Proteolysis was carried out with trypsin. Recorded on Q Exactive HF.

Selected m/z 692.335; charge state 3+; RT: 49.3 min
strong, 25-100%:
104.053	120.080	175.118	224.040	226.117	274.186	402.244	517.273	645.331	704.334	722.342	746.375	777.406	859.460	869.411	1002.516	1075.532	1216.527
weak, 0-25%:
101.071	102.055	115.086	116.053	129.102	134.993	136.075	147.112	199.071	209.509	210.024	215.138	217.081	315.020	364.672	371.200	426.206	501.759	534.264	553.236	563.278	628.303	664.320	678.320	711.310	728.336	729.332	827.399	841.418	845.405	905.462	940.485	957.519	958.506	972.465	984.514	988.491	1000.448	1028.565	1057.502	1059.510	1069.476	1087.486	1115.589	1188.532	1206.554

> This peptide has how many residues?
Length: 17 residues.

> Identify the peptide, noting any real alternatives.
RVDYSTFMSELTQDQVR
ID confidence: near certain
Could also be: none found

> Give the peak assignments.
101.07 -> immonium Q | 102.06 -> immonium E | 104.05 -> immonium M | 120.08 -> b2-NH3++ | 136.08 -> immonium Y | 175.12 -> y1 | 199.07 -> int(SE-H2O) | 215.14 -> int(LT) | 217.08 -> int(SE) | 274.19 -> y2 | 371.20 -> b3 | 402.24 -> y3 | 426.21 -> b7-H2O++ | 517.27 -> y4 | 534.26 -> b4 | 628.30 -> y5-NH3 | 645.33 -> y5 | 704.33 -> b6-H2O | 722.34 -> b6 | 746.38 -> y6 | 841.42 -> a7 | 859.46 -> y7 | 869.41 -> b7 | 988.49 -> y8 | 1000.45 -> b8 | 1069.48 -> b9-H2O | 1075.53 -> y9 | 1087.49 -> b9 | 1188.53 -> a10 | 1216.53 -> b10